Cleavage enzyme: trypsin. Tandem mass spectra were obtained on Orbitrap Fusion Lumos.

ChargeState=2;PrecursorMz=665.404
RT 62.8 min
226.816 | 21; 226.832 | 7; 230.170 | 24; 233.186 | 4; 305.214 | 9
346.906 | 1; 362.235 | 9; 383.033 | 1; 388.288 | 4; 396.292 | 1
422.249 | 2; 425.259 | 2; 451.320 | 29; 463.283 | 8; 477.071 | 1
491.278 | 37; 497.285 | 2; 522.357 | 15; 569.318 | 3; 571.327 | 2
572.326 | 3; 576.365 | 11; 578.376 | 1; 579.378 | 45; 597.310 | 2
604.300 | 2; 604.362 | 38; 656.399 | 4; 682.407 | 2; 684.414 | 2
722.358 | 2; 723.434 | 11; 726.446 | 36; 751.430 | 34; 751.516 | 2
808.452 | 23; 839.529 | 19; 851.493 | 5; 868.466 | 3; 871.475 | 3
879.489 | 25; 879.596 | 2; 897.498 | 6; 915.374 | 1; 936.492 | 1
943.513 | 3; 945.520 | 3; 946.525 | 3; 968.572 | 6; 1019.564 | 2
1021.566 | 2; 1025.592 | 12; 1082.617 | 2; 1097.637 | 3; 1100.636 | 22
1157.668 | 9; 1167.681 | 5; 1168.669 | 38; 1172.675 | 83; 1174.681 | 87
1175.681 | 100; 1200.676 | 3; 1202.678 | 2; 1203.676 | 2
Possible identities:
#1 [+304.2071]-GELFGAK[+304.2071]: 0.99
PTMs: a TMTpro tag on the N-terminus and a TMTpro tag on K7 | Calculated monoisotopic mass: 1328.7949 Da | Cleavages seen: 6 of 6 | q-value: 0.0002 | Neutral mass: 1328.793 Da | Stretches of unproven order: none
Fragment assignments:
- tag ion, 305.214
- b1, 362.235
- y1, 451.320
- a2, 463.283
- b2, 491.278
- y2, 522.357
- a3, 576.365
- y3, 579.378
- b3, 604.362
- p-H2O^2+, 656.399
- a4, 723.434
- y4, 726.446
- b4, 751.430
- b5, 808.452
- y5, 839.529
- a6, 851.493
- b6, 879.489
- y6, 968.572